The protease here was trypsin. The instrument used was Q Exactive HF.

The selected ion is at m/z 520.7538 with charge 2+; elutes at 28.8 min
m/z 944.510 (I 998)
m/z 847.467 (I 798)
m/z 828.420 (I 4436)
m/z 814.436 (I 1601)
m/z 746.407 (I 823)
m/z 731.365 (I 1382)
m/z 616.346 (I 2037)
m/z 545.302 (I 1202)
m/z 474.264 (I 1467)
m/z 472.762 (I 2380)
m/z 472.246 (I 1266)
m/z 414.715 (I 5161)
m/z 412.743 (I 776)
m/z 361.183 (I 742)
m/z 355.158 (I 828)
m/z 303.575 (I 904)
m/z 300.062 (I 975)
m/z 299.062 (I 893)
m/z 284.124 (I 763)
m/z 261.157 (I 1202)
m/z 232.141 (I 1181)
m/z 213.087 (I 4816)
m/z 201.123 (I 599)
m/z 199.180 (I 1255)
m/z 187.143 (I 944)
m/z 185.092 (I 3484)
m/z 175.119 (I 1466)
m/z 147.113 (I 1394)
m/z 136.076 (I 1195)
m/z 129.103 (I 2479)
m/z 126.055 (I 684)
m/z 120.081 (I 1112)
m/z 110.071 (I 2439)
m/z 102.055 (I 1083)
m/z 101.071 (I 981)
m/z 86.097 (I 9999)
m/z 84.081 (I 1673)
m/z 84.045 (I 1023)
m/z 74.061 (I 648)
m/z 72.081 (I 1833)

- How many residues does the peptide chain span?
  10 residues long.

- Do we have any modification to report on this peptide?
  No, none.

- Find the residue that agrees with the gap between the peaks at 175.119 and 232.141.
  Here the gap is 57.022, a match for glycine (G) with its residue mass of 57.021.

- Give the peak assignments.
  175.119 [y1+]; 232.141 [y2+]; 361.183 [y3+]; 474.264 [y4+]; 545.302 [y5+]; 616.346 [y6+]; 731.365 [y7+]; 828.420 [y8+]; 414.715 [y8++]; 213.087 [b2+]; 185.092 [a2+]; 284.124 [internal PDA]; 355.158 [internal PDAA]; 84.045 [imm. E-H2O]; 86.097 [imm. L/I]; 102.055 [imm. E]

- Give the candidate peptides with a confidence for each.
  PDPDAAIEGR
Conf.: confident, 99%